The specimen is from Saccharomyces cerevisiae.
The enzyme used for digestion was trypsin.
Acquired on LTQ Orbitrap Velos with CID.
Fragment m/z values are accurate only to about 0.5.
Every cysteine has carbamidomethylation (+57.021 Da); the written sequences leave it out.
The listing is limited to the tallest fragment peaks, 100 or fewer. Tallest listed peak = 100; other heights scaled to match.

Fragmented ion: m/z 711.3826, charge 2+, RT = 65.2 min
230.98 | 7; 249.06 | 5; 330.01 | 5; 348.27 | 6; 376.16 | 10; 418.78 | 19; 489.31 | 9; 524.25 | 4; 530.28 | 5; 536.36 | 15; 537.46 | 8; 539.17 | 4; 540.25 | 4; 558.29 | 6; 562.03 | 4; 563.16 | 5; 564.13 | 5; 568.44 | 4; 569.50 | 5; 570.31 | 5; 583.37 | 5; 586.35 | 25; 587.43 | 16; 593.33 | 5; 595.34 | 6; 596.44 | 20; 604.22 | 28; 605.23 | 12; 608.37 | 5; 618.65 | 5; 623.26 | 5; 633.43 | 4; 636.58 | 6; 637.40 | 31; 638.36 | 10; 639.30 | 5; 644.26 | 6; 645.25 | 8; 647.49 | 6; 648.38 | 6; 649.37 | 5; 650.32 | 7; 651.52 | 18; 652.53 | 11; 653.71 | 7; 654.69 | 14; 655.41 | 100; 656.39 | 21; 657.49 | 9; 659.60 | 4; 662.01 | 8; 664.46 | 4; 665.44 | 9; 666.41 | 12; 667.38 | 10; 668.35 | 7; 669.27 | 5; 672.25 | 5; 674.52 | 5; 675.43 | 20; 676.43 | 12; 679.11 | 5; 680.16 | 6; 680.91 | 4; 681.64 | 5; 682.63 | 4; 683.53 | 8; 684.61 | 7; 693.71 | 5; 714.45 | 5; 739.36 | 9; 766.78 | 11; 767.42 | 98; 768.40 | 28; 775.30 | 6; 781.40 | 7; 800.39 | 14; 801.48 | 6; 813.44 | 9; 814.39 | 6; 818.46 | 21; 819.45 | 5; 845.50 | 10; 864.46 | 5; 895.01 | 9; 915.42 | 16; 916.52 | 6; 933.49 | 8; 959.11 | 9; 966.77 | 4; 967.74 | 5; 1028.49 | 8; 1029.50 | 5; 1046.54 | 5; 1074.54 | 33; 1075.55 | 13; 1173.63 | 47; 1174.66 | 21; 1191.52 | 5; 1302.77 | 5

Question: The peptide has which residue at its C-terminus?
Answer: T, threonine.

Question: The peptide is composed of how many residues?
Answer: The peptide is 12 residues long.

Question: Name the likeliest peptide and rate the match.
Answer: VLYLDYPPLVET
Reliability: almost certain

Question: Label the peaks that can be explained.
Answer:
ion	m/z
y2	249.06
y5	558.29
y6	655.41
y7	818.46
y9	1046.54
b3	376.16
b4	489.31
b5	604.22
b6	767.42
b7	864.46
b9	1074.54
b10	1173.63
b11	1302.77
y6-H2O	637.40
y7-H2O	800.39
y8-H2O	915.42
y9-H2O	1028.49
y10-H2O	1191.52
b5-H2O	586.35
a6	739.36
b5 13C	605.23
y6-H2O 13C	638.36
y6 13C	656.39
b6 13C	768.40
y7-H2O 13C	801.48
y7 13C	819.45
y8-H2O 13C	916.52
y9-H2O 13C	1029.50
b9 13C	1075.55
b10 13C	1174.66